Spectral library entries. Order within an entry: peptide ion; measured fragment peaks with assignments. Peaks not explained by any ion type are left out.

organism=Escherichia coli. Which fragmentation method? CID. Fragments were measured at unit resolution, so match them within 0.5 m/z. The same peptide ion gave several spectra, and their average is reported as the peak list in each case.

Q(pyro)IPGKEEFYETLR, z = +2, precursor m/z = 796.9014
389.20 3 y3+
518.20 3 y4+
608.00 5 y9++
618.30 2 b6-H2O+
676.00 6 y11-H2O++
681.30 6 y5+
682.40 2 y5+ 13C
685.00 100 y11++
788.00 4 precursor-H2O++
828.40 8 y6+
829.40 3 y6+ 13C
939.40 1 y7-H2O+
957.40 11 y7+
958.40 7 y7+ 13C
1086.40 15 y8+
1087.40 9 y8+ 13C
P(correct): 99%

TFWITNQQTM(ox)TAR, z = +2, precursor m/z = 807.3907
347.40 11 y3+
435.20 26 b3+
494.20 11 y4+
533.70 6 y9++
548.20 13 b4+
577.20 5 y5-H2O+
595.30 40 y5+
631.30 8 b5-H2O+
649.40 17 b5+
683.50 78 y11++
705.40 6 y6-H2O+
723.40 42 y6+
746.40 7 b6-NH3+
763.40 11 b6+
834.40 7 y7-NH3+
851.40 40 y7+
874.40 11 b7-NH3+
875.40 7 b7-NH3+ 13C
891.50 10 b7+
948.40 8 y8-NH3+
949.50 5 y8-NH3+ 13C
965.40 60 y8+
966.50 20 y8+ 13C
1001.60 6 b8-H2O+
1002.60 13 b8-NH3+
1003.40 6 b8-NH3+ 13C
1048.60 10 y9-H2O+
1049.50 15 y9-NH3+
1050.50 8 y9-NH3+ 13C
1066.40 100 y9+
1067.40 35 y9+ 13C
1179.50 38 y10+
1249.50 6 b10-H2O+
1267.60 7 b10+
1365.80 7 y11+
1422.60 6 b12-NH3+
1439.60 6 b12+
P(correct): 99%

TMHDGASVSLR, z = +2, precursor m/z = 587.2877
352.20 3 b3-H2O+
370.20 5 b3+
375.20 3 y3+
471.40 100 y9++
474.40 2 y4+
485.10 5 b4+
536.70 3 y10++
542.00 3 b5+
561.10 12 y5+
578.20 11 precursor-H2O++
632.30 3 y6+
633.40 1 y6+ 13C
689.40 20 y7+
690.30 6 y7+ 13C
804.30 24 y8+
805.40 10 y8+ 13C
941.40 7 y9+
942.40 3 y9+ 13C
P(correct): 99%